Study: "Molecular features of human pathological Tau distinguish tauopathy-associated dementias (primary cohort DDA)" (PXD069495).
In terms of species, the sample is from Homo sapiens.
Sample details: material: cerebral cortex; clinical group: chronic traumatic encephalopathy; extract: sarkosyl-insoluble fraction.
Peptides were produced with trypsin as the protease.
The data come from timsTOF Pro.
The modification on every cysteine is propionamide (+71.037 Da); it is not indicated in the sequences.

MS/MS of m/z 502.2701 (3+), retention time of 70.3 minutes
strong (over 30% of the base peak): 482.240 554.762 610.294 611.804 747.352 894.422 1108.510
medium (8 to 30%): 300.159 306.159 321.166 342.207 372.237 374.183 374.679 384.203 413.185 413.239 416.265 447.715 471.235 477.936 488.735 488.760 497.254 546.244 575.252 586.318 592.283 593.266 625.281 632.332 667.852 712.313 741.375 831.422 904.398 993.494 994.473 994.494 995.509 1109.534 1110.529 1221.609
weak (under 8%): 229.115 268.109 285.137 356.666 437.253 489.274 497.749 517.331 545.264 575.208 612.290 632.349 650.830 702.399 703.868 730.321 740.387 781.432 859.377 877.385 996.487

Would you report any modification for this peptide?
No, there is none to report.

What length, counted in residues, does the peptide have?
13 residues long.

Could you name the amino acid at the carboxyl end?
Arginine, written R.

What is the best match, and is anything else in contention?
  VALIDVFHQYSGR | high

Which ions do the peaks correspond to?
internal-FH 285.137, y6^2+ 374.183, internal-VFH 384.203, internal-ALID 413.239, y7^2+ 447.715, y4 482.240, y8-17^2+ 488.735, y8^2+ 497.254, y9-17^2+ 546.244, y9^2+ 554.762, y5-18 592.283, y5-17 593.266, y5 610.294, y11^2+ 667.852, y6-17 730.321, y6 747.352, y7-17 877.385, y7 894.422, y8 993.494, y9 1108.510, y10 1221.609

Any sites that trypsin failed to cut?
Zero.